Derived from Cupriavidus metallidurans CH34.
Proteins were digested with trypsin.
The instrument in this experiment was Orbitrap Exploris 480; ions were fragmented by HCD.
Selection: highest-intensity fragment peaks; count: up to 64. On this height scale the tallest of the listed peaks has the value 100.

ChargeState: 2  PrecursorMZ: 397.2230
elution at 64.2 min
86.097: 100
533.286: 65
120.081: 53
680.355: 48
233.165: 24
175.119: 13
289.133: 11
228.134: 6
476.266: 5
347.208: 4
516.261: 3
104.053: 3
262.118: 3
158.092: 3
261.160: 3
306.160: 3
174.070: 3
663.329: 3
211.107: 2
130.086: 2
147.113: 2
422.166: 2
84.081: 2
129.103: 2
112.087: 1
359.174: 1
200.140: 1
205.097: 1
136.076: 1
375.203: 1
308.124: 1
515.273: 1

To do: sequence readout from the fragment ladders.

From precursor m/z 397.2230 and charge 2+, the neutral mass comes to 792.431 Da.

y series from the C-terminal end, starting value H2O + H+ (19.018):
y1 175.119: +156.101 = R
y2 306.160: +131.041 = M
y4 476.266: +170.106 = perhaps A + V, or G + L/I (order unknown)
y5 533.286: +57.020 = G
y6 680.355: +147.069 = F
Mass difference, last y ion to MH+: 113.08 = L/I

Take a proton (1.007) as the start and read the b series from the N-terminus:
b2 261.160: +260.153 = perhaps F + L/I (order unknown)
b? 375.203: +114.043 = tentatively N, or G + G
MH+ minus water minus the last b ion: 400.23 = a gap that this step does not resolve

Given the precursor mass, the b ion at 375.203 and the y ion at 476.266 break bonds that are 57.02 apart: G
Given the precursor mass, the b ion at 375.203 and the y ion at 306.160 break bonds that are 113.08 apart: L/I

The matched peptide reads IFGGIMR and has a calculated mass of 792.432 Da. These steps cannot tell L from I.

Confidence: 99%
Fragment ions: L/I immonium (86.097) | M immonium (104.053) | R-NH3 immonium (112.087) | F immonium (120.081) | y1-NH3 (158.092) | y1 (175.119) | internal FG (205.097) | internal GGI (228.134) | a2 (233.165) | b2 (261.160) | internal FGG (262.118) | y2-NH3 (289.133) | y2 (306.160) | a4 (347.208) | internal GGIM (359.174) | b4 (375.203) | y4 (476.266) | y5-NH3 (516.261) | y5 (533.286) | y6-NH3 (663.329) | y6 (680.355)